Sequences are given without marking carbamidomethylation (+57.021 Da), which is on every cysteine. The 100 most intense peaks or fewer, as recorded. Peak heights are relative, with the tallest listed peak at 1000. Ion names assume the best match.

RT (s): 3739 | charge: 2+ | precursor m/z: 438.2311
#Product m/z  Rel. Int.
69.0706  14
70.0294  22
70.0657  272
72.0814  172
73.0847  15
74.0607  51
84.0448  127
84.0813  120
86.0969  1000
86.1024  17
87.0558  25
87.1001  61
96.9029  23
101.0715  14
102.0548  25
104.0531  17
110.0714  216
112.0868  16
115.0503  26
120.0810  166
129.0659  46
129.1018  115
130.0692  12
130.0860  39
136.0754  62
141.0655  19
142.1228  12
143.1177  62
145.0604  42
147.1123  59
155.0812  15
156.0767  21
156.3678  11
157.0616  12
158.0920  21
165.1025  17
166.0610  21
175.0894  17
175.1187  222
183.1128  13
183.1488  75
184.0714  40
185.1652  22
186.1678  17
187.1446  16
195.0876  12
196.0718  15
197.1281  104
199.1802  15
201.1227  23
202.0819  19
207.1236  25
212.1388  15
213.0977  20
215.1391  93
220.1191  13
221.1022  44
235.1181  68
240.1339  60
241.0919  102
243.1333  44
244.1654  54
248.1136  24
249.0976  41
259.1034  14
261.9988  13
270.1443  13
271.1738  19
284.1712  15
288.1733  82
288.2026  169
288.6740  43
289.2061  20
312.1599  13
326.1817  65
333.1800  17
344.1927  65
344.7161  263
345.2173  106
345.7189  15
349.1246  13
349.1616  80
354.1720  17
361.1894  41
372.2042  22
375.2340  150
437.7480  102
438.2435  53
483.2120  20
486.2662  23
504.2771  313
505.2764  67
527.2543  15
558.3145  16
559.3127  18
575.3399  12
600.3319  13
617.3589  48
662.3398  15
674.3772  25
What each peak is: 86.0969: immonium L/I | 504.2771: y4 | 175.1187: y1 | 288.2026: y2 | 375.2340: y3 | 84.0448: immonium E-H2O | 241.0919: b4-H2O | 505.2764: y4 13C | 87.1001: immonium L/I 13C | 617.3589: y5 | 184.0714: b3-H2O | 115.0503: b2 | 674.3772: y6 | 102.0548: immonium E | 87.0558: a2 | 486.2662: y4-H2O | 372.2042: y7-H2O++ | 158.0920: y1-NH3 | 289.2061: y2 13C | 271.1738: y2-NH3 | 202.0819: b3 | 112.0868: immonium R-NH3 | 259.1034: b4 | 600.3319: y5-NH3
Matches:
1. GGSGIESLR - very strong
PTMs: none
Elemental formula: C35H62N12O14
Theoretical neutral mass: 874.4508 Da
Share of listed intensity explained: 41%
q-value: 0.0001
Measured neutral mass: 874.448 Da

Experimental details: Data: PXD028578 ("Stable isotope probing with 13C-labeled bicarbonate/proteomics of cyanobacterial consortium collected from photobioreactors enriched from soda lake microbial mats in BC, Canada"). Recorded for this sample: organism: cyanobacterial consortium (Candidatus Phormidium alkaliphilum with heterotrophic bacteria); material: cell pellet; treatment: 13C-bicarbonate (2% 13C); setting: stirred photobioreactor, 16:8 h light:dark. The peptides result from digestion with trypsin. Note that the data were acquired on Q Exactive with HCD fragmentation.